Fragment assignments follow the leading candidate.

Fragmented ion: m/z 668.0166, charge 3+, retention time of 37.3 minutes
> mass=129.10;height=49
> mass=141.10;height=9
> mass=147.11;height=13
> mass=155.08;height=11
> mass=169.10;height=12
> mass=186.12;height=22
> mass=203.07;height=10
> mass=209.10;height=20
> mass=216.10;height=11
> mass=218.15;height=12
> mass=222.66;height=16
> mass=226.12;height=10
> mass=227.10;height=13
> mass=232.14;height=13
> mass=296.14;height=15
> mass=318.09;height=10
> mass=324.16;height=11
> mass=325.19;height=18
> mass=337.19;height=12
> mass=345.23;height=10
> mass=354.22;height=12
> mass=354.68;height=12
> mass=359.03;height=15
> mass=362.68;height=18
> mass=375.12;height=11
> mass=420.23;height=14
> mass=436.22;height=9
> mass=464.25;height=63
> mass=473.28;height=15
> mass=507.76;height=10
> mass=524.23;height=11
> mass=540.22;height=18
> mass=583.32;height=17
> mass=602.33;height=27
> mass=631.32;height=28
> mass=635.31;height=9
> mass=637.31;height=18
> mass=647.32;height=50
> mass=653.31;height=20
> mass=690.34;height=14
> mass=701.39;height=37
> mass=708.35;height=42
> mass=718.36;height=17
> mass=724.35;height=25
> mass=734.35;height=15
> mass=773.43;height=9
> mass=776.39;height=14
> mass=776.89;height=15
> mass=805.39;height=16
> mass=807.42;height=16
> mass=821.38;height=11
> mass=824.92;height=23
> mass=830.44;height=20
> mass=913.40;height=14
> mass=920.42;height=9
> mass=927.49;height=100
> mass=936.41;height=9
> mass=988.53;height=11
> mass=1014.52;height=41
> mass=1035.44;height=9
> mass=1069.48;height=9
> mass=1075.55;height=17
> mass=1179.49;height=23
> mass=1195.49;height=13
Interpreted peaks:
232.14: y2
345.23: y3
473.28: y4
602.33: y5
701.39: y6
830.44: y7
927.49: y8
464.25: y8(2+)
1014.52: y9
507.76: y9(2+)
776.39: y14(2+)
824.92: y15(2+)
186.12: b2
354.22: b4
773.43: b8
988.53: b10
1075.55: b11
169.10: b2-17
337.19: b4-17
420.23: PPPQ internal
635.31: PPPQSQ internal
776.89: y14(2+) M+1
Possible peptides: {"GKPAPPPQSQSPEVEQLGR": "confident"}
Mods: none; Calculated monoisotopic mass: 2001.0280 Da; Precursor error: +0.0 ppm; Explained intensity: 42%; Cleavages seen: 12 of 18; Taxon: Homo sapiens; Measured neutral mass: 2001.028 Da

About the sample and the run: The sample comes from Homo sapiens. Sample conditions: material: bladder tissue; method: LC-MS/MS, Q Exactive HF. For these spectra the fragmentation method was HCD.